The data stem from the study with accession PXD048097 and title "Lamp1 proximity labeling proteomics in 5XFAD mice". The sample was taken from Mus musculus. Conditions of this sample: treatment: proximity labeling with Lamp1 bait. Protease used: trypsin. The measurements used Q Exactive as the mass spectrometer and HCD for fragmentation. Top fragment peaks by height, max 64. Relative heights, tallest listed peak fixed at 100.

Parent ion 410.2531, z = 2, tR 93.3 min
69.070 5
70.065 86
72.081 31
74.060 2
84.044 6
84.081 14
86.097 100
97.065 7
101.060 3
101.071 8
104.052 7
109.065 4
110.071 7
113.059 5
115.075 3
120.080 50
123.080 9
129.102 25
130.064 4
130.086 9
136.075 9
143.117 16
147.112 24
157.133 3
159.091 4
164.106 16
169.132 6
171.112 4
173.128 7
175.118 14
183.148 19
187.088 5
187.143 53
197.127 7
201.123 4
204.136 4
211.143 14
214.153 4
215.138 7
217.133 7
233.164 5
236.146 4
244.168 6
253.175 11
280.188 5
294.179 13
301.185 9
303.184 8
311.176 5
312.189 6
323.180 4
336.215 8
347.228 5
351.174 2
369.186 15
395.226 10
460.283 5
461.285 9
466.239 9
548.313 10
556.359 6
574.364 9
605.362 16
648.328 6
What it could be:
- TLPITFK	0.98
Mods: none
Calculated mass: 818.4902 Da
Bonds covered: 5 of 6
Order not shown by the fragments: T1-L2
Matched peaks:
| m/z | ion |
|---|---|
| 86.097 | L/I immonium |
| 70.065 | P immonium |
| 187.143 | a2 |
| 120.080 | F immonium |
| 129.102 | y1-H2O |
| 147.112 | y1 |
| 183.148 | internal LP-CO |
| 605.362 | y5 |
| 211.143 | internal LP |
| 84.081 | K-NH3 immonium |
| 294.179 | y2 |
| 395.226 | y3 |
| 130.086 | y1-NH3 |
| 303.184 | y5²⁺ |
| 215.138 | b2 |
| 197.127 | b2-H2O |
| 312.189 | b3 |
| 74.060 | a1 |
Likely interfering peptide: RPDPIDWSLK (3+, m/z 409.56): y3 347.228, b3 369.186, b4 466.239, y5 648.328